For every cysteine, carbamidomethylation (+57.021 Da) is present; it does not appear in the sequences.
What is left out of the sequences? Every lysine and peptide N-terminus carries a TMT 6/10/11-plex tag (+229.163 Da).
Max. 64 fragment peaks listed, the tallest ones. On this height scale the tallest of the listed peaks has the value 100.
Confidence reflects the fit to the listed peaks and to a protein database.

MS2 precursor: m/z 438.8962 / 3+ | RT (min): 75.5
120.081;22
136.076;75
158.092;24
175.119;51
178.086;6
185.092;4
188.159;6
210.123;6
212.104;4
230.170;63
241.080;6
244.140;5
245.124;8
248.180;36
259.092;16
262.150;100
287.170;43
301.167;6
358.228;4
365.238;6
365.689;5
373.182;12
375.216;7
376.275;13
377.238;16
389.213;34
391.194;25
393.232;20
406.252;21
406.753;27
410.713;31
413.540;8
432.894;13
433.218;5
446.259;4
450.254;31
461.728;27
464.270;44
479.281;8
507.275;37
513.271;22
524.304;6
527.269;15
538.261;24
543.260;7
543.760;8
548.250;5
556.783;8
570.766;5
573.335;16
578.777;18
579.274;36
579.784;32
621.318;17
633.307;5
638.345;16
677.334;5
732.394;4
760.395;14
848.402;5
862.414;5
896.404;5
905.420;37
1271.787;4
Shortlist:
- YGGNRFESR 99%
Modified residues: only the fixed ones
Share of listed intensity explained: 57%
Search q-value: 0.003
Organism: Homo sapiens
Observed mass: 1313.667 Da
Residues the ladder does not order: none
Peak labels: 262.150: y2; 136.076: immonium Y; 230.170: tag ion; 175.119: y1; 905.420: y8-NH3; 507.275: b3; 389.213: b5^2+; 450.254: b2; 461.728: y8^2+; 391.194: y3; 158.092: y1-NH3; 538.261: y4; 120.081: immonium F; 393.232: b1; 621.318: b4; 527.269: b7^2+; 760.395: b5-NH3; 432.894: p-H2O^3+; 373.182: y3-H2O; 245.124: y2-NH3; 479.281: a3; 365.238: a1; 433.218: y7^2+; 677.334: y5-NH3; 244.140: y2-H2O; 848.402: y7-NH3

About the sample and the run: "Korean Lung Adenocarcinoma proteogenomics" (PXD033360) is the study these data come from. organism=Homo sapiens. Experimental condition: material: lung tissue; clinical group: never-smoker lung adenocarcinoma without EGFR or ALK alteration; extract: tryptic peptides, high-pH reversed-phase fraction, global proteome; fraction: 10. Protein digestion was performed with trypsin. Precursors were fragmented using HCD; instrument: Q Exactive.